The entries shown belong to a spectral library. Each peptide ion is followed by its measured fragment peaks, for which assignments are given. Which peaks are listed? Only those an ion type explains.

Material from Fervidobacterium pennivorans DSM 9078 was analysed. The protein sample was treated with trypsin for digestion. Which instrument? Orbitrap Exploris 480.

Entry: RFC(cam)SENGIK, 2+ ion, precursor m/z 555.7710
964.428 = 30 (b8)
954.429 = 4 (y8)
947.404 = 7 (b8-17)
936.434 = 54 (a8)
851.345 = 100 (b7)
834.312 = 10 (b7-17)
833.332 = 3 (b7-18)
823.346 = 20 (a7)
807.365 = 6 (y7)
794.321 = 12 (b6)
680.279 = 31 (b5)
663.251 = 3 (b5-17)
652.284 = 6 (a5)
551.238 = 5 (b4)
547.262 = 19 (precursor-17^2+)
464.210 = 9 (b3)
431.259 = 6 (y4)
426.175 = 23 (b7^2+)
397.667 = 4 (b6^2+)
317.217 = 7 (y3)
304.171 = 4 (b2)
260.197 = 10 (y2)
216.134 = 4 (y4^2+)
172.072 = 4 (NG internal)
147.113 = 87 (y1)
130.086 = 61 (y1-17)
129.102 = 92 (y1-18)
Conf.: high, 99%

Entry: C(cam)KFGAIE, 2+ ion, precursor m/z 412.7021
677.343 = 7 (b6)
649.345 = 4 (a6)
564.258 = 42 (b5)
547.233 = 10 (b5-17)
546.246 = 6 (b5-18)
536.264 = 6 (a5)
493.222 = 3 (b4)
404.230 = 9 (KFGA internal)
389.215 = 4 (FGAI internal)
289.132 = 11 (b2)
276.135 = 14 (FGA internal)
272.106 = 7 (b2-17)
271.123 = 4 (b2-18)
261.142 = 9 (y2)
205.097 = 5 (FG internal)
148.060 = 100 (y1)
133.043 = 11 (a1)
130.050 = 43 (y1-18)
129.066 = 5 (GA internal)
120.081 = 48 (imm(F))
Conf.: fairly high, 95%

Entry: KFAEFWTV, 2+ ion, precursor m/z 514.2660
910.451 = 9 (b7)
892.437 = 12 (b7-18)
809.398 = 24 (b6)
623.316 = 37 (b5)
605.304 = 11 (b5-18)
595.322 = 15 (a5)
476.251 = 20 (b4)
458.243 = 7 (b4-18)
448.258 = 9 (a4)
348.156 = 35 (FAE internal)
347.208 = 10 (b3)
276.171 = 8 (b2)
248.173 = 8 (a2)
219.134 = 100 (y2)
201.123 = 27 (y2-18)
159.092 = 88 (imm(W))
120.081 = 89 (imm(F))
Conf.: high, 99%